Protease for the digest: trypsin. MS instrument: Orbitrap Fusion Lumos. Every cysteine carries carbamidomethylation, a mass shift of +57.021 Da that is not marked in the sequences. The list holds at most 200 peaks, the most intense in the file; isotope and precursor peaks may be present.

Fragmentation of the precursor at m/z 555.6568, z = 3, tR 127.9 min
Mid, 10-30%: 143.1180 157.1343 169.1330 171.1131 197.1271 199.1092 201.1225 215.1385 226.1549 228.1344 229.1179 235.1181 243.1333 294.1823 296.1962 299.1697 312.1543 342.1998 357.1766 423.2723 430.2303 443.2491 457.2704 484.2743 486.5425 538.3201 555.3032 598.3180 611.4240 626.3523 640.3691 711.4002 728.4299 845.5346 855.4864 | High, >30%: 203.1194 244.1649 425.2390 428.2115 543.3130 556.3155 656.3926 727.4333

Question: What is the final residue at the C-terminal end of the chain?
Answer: Lysine, i.e. K.

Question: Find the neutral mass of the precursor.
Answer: 1663.949 Da = 3 × (m/z − 1.00728).

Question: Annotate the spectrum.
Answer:
244.1649 y2
727.4333 y7
543.3130 y5
656.3926 y6
428.2115 b4
640.3691 b6
228.1344 b2
855.4864 y8
357.1766 b3
728.4299 y7 isotope
711.4002 b7
299.1697 int AVQ
143.1180 int VA-CO
226.1549 y2-H2O
171.1131 int VA
430.2303 y4

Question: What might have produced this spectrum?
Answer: INEAIVAVQAIIADPK
Match probability: 0.99
Alternatives: none